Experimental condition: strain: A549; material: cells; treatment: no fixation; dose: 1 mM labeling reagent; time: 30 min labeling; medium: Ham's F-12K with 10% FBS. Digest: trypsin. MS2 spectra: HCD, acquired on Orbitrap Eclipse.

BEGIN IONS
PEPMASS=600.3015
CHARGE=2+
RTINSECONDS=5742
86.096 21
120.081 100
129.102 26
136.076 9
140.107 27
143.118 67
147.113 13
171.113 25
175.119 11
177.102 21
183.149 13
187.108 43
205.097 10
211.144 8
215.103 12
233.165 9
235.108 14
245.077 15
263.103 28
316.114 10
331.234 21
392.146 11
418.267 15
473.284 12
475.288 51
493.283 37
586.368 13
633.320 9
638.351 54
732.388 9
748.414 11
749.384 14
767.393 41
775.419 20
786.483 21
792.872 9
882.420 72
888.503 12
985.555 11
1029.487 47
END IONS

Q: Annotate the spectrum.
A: 147.113 [y1]; 331.234 [y2]; 418.267 [y3]; 475.288 [y4]; 638.351 [y5]; 767.393 [y6]; 882.420 [y7]; 1029.487 [y8]; 171.113 [b2]; 129.102 [y1-H2O]; 749.384 [y6-H2O]; 143.118 [a2]; 235.108 [int(FD-CO)]; 245.077 [int(DE)]; 263.103 [int(FD)]; 392.146 [int(FDE)]; 86.096 [immonium L/I]; 120.081 [immonium F]; 136.076 [immonium Y]

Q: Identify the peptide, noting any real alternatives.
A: GLFDEYGSK(prop)K
How sure: highly likely

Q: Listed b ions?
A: b2.